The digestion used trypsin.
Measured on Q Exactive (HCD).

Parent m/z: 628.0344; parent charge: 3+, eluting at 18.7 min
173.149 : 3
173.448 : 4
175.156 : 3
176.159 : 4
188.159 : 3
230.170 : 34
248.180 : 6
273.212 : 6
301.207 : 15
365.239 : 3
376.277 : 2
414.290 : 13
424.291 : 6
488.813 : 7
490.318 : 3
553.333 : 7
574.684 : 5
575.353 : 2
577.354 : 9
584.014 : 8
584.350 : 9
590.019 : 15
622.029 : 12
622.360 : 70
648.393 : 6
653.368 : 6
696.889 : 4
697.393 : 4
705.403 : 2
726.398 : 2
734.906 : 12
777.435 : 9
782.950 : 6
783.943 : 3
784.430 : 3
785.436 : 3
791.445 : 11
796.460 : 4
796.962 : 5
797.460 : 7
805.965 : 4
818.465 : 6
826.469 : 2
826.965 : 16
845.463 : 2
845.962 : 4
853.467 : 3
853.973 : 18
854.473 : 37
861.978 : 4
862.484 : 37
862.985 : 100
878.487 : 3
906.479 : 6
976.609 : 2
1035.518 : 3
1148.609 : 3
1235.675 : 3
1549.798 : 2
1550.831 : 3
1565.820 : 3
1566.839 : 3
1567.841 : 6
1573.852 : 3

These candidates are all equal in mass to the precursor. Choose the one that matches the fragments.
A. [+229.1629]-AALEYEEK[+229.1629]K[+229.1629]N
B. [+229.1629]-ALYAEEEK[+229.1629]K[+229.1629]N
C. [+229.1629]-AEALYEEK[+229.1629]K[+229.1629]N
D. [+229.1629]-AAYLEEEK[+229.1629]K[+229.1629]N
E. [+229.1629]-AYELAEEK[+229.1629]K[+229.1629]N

Answer: B
Matched b and y ions: 11 for A, 16 for B, 11 for C, 12 for D and 11 for E.

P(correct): 99%
Peak annotations:
230.17: intact tag
273.21: a(1)
301.21: b(1)
414.29: b(2)
424.29: y(3)^2
488.81: y(4)^2
490.32: y(2)
553.33: y(5)^2
577.35: b(3)
622.03: prec-H2O^3
622.36: prec-NH3^3
648.39: b(4)
653.37: y(7)^2
696.89: b(8)^2
697.39: b(8)^2 isotope
726.40: y(8)-NH3^2
734.91: y(8)^2
777.44: b(5)
791.45: y(9)^2
906.48: b(6)
976.61: y(4)
1035.52: b(7)